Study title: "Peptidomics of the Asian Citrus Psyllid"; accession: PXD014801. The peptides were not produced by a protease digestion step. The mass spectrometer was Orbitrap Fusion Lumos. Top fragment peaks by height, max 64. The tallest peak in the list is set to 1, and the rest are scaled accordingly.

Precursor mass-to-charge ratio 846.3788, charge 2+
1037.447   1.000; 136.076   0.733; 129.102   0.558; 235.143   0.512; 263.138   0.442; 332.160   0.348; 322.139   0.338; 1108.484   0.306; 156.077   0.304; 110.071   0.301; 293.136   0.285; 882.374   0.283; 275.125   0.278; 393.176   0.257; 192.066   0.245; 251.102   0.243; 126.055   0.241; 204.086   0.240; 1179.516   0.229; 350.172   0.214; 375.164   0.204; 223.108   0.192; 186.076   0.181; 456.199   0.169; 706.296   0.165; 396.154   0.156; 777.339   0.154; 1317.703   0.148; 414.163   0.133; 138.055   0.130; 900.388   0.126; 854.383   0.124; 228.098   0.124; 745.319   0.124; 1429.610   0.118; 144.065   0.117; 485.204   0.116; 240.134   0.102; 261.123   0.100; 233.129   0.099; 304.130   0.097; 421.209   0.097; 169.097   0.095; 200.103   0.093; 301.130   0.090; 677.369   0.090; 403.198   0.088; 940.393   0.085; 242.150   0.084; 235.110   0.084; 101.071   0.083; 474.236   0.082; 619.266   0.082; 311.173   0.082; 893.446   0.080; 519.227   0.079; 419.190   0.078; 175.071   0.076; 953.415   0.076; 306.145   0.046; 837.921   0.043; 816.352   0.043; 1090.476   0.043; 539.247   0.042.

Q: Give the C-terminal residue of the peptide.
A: The residue is histidine (H).

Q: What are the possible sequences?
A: {"VYSYAAPYASYYHH": "99%"}

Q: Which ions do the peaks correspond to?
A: imm(H) (110.071), imm(Y) (136.076), y1 (156.077), internal AP (169.097), internal YS-CO (223.108), internal PY-CO (233.129), internal YA (235.110), a2 (235.143), internal AAP (240.134), internal YS (251.102), internal PY (261.123), b2 (263.138), y2-H2O (275.125), y2 (293.136), internal YH (301.130), internal SYA-H2O (304.130), internal YAA (306.145), internal SYA (322.139), b3-H2O (332.160), b3 (350.172), internal SYAA (393.176), internal YSY-H2O (396.154), internal YAAP (403.198), internal YSY (414.163), internal PYAS (419.190), y3 (456.199), internal YSYA (485.204), y8^2+ (519.227), y4 (619.266), y5 (706.296), internal PYASYY (745.319), y6 (777.339), y7 (940.393), y8 (1037.447), y9-H2O (1090.476), y9 (1108.484), y10 (1179.516), y12 (1429.610)

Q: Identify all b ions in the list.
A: b2 and b3.

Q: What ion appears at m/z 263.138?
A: The ion at m/z 263.138 is b2, corresponding to the first 2 residues (VY), charge 1+.